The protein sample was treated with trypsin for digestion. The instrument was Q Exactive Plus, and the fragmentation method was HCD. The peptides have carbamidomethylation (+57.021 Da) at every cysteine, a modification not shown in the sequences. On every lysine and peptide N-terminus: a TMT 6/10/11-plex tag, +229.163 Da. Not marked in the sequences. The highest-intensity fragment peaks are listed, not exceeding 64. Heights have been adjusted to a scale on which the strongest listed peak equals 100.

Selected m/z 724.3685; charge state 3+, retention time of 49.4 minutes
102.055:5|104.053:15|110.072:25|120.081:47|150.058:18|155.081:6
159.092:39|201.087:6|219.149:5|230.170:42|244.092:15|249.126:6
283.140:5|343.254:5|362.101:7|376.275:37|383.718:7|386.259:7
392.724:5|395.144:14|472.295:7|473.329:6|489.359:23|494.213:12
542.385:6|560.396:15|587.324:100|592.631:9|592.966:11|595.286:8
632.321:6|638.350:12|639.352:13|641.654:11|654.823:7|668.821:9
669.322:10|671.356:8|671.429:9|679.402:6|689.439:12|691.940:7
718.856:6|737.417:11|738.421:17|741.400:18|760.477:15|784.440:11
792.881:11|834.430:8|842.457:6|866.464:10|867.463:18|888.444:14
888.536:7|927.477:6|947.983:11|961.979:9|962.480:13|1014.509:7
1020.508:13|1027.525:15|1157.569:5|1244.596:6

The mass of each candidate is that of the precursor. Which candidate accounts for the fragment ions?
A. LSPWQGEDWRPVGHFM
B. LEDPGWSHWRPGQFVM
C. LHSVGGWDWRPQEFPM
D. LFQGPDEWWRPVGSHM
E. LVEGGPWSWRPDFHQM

Best fit: B
Ion matches (b and y): 3 for A, 16 for B, 2 for C, 2 for D and 2 for E.

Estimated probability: 90%
Matched peaks: immonium E (102.055) | immonium M (104.053) | immonium H (110.072) | immonium F (120.081) | y1+ (150.058) | internal-PG (155.081) | immonium W (159.092) | whole tag (230.170) | y2+ (249.126) | internal-PGQ (283.140) | b1+ (343.254) | b2+ (472.295) | b3+ (587.324) | b9++ (669.322) | b5+ (741.400) | y13++ (792.881) | y7+ (834.430) | b13++ (888.444) | b6+ (927.477) | b14++ (961.979) | b14++ isotope (962.480) | b7+ (1014.509) | y8+ (1020.508) | y9+ (1157.569) | y10+ (1244.596)